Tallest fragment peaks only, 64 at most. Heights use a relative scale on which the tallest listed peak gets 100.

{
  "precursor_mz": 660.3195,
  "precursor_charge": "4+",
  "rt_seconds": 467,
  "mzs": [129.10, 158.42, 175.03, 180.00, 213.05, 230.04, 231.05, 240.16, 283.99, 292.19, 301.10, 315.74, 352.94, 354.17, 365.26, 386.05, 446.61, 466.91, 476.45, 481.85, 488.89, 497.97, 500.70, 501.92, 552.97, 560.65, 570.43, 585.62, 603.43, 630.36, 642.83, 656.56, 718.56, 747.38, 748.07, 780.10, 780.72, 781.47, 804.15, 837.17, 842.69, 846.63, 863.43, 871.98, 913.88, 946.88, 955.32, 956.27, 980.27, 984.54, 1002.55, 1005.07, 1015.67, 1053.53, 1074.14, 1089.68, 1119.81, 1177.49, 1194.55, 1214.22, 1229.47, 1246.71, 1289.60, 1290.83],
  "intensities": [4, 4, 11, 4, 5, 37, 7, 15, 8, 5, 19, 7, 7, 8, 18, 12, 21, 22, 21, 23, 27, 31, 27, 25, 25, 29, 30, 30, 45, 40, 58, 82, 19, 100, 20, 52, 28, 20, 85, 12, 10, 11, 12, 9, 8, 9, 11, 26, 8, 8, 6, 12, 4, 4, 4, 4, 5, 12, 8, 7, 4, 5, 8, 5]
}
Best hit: NDAVSGHSQSSAAHISSSEGVQAQKR (high, 99%)
Modified residues: none; Elemental formula: C105H172N38O42; Calculated mass: 2637.2491 Da; Precursor mass error: -0.1 ppm; Bonds covered: 12 of 25; Source protein: Ribosomal RNA processing protein 1 homolog B (Rrp1b, Q91YK2); Position in protein: 479-504; Measured neutral mass: 2637.249 Da
Peaks accounted for:
747.38 y22^3
804.15 y24^3
780.10 y23^3
630.36 y5
230.04 b2
552.97 y16^3
476.45 y13^3
301.10 b3
365.26 y6^2
863.43 y17-NH3^2 or y17-H2O^2
1005.07 b21^2
175.03 y1
955.32 b20^2 or a10
871.98 y17^2
946.88 b20-NH3^2 or b20-H2O^2
984.54 y9-H2O
1289.60 y12
283.99 b3-NH3
1194.55 b13-H2O
315.74 y5^2
1002.55 y9
213.05 b2-NH3
1089.68 y10
1053.53 b11-NH3

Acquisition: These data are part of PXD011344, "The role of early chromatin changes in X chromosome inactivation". This sample is of Mus musculus origin. The digest was prepared with trypsin. Mass spectrometer Orbitrap Fusion, fragmentation HCD. Fragment tolerance: 0.5 m/z.